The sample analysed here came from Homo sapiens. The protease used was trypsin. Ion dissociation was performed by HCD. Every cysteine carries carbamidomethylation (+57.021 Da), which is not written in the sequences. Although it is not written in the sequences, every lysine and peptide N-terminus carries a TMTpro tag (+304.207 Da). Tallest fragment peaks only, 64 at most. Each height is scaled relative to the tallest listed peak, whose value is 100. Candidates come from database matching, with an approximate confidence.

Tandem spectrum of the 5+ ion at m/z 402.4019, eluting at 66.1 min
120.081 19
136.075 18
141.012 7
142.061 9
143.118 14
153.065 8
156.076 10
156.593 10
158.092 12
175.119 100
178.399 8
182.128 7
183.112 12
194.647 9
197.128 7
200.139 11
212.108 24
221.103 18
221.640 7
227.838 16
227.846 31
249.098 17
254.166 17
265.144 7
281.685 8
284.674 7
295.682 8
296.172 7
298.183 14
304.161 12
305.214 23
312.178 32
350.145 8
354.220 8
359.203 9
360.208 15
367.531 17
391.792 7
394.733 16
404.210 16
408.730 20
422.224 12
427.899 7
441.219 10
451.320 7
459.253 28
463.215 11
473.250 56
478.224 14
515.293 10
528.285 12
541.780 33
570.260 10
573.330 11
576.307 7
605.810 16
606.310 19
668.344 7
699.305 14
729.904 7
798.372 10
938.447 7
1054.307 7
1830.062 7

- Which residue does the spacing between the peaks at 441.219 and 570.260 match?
  That is a gap of 129.041, so it matches glutamate (E) (residue mass 129.043).

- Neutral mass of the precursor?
  2006.973 Da, calculated as (m/z − 1.00728) × 5.

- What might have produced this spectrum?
  REPEEHQVEEEHR
Certainty: 0.99

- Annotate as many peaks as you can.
  156.593  y2²⁺
158.092  y1-NH3
175.119  y1
212.108  y3-H2O²⁺
295.682  b2²⁺
305.214  intact tag
312.178  y2
404.210  b7³⁺
408.730  b4²⁺
441.219  y3
473.250  b5²⁺
541.780  b6²⁺
570.260  y4
573.330  b2-NH3
605.810  b7²⁺
606.310  b7²⁺ 13C
699.305  y5
798.372  y6

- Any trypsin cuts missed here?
  1 found, after R1.

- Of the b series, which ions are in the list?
  b2, b4, b5, b6 and b7.

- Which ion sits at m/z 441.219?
  The ion observed at m/z 441.219 is y3. It represents the last 3 residues (EHR), charge 1+.